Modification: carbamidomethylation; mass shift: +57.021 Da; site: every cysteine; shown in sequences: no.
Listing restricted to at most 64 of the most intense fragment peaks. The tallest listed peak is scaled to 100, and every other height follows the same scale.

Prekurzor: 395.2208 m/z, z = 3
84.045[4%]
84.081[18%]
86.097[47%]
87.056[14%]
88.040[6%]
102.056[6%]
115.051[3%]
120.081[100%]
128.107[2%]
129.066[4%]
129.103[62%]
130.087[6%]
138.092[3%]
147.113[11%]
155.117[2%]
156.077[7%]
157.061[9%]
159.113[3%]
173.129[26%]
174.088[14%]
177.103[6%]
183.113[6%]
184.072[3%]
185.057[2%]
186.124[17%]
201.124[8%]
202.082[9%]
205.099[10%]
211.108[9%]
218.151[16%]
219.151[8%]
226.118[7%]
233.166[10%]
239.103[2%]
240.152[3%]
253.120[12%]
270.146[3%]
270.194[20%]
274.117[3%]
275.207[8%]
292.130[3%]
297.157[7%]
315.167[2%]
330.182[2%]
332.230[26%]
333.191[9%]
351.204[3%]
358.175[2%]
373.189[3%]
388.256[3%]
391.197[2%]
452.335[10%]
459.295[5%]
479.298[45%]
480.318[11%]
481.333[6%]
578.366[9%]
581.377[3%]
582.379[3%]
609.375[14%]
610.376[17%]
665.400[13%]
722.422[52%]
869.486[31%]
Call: NSIFGSVFGKK
Conf.: 0.99
Elemental formula: C55H86N14O15 | Precursor mass error: +0.7 ppm | Matched intensity: 72% | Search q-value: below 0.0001
Assignments:
imm. K-NH3 84.081
imm. L/I 86.097
a1 87.056
imm. F 120.081
y1-H2O 129.103
y1-NH3 130.087
y1 147.113
int(SI-CO) 173.129
a2 174.088
int(FG-CO) 177.103
int(SI-H2O) 183.113
b2-H2O 184.072
b2-NH3 185.057
int(GK) 186.124
int(SI) 201.124
b2 202.082
int(FG) 205.099
y4++ 240.152
int(FGS-H2O) 274.117
y2 275.207
int(FGS) 292.130
b3-H2O 297.157
b3 315.167
y3 332.230
int(FGK) 333.191
int(FGSV) 391.197
y4 479.298
y5 578.366
y6 665.400
y7 722.422
y8 869.486

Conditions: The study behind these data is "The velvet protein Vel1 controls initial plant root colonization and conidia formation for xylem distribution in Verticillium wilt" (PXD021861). Source organism: Verticillium dahliae JR2. Experimental condition: strain: JR2; material: mycelium; medium: potato dextrose medium; time: 72 h growth; extract: GFP-Trap affinity pull-down. Proteins were digested with trypsin. The instrument was Q Exactive HF. Peaks come from MaxQuant's processed lists, in which most multiply charged fragments are given as 1+.